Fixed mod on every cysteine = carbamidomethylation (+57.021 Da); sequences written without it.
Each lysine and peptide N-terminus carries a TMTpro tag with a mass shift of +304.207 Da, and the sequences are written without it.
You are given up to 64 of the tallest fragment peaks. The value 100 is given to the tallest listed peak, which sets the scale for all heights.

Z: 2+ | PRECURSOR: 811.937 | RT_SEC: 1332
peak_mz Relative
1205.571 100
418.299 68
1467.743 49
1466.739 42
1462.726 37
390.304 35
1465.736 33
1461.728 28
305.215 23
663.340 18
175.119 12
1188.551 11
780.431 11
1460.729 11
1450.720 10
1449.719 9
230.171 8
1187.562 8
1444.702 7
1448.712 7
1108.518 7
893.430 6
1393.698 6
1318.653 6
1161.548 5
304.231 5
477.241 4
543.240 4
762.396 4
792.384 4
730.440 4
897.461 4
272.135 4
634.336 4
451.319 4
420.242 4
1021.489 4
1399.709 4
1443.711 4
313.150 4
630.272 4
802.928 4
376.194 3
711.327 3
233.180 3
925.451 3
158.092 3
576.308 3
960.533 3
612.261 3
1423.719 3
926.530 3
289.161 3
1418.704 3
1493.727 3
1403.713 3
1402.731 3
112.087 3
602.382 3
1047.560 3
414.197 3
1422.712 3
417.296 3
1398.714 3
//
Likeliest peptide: LPSQTESVTSNR [almost certain, 99%]
Elemental formula: C61[13C]7H116N18[15N]2O25 | Monoisotopic mass: 1621.8596 Da | Intensity explained: 51% | Bond coverage: 11 of 11 | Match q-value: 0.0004 | Source protein: AP2-associated protein kinase 1 (AAK1, Q2M2I8) | Location: 844-855 | Protein's organism: Homo sapiens | Measured neutral mass: 1621.859 Da | Order not fixed by the main ion series: none
Peak identities: 112.087 = R-NH3 immonium | 158.092 = y1-NH3 | 175.119 = y1 | 272.135 = y2-NH3 | 289.161 = y2 | 305.215 = tag ion | 313.150 = int(PSQ) | 376.194 = y3 | 390.304 = a1 | 414.197 = int(PSQT) | 418.299 = b1 | 477.241 = y4 | 543.240 = int(PSQTE) | 576.308 = y5 | 602.382 = b3 | 630.272 = int(PSQTES) | 663.340 = y6 | 730.440 = b4 | 792.384 = y7 | 802.928 = parent-H2O^2 | 893.430 = y8 | 960.533 = b6 | 1021.489 = y9 | 1047.560 = b7 | 1108.518 = y10 | 1187.562 = y11-H2O | 1188.551 = y11-NH3 | 1205.571 = y11

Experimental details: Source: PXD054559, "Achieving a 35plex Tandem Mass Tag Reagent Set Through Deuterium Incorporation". The analysed material came from Homo sapiens. The study extends TMTpro isobaric tagging to a 35-plex set by adding deuterium-containing reporter variants, normalising non-deuterated and deuterated channels as separate sub-plexes joined by a bridge channel. The approach was applied to compare protein expression between human cell lines and to a cysteine chemoproteomics experiment for compounds binding Pin1 cysteine-113. Recorded for this sample: material: cells. Digestion of the proteins employed trypsin. Frag. method: HCD.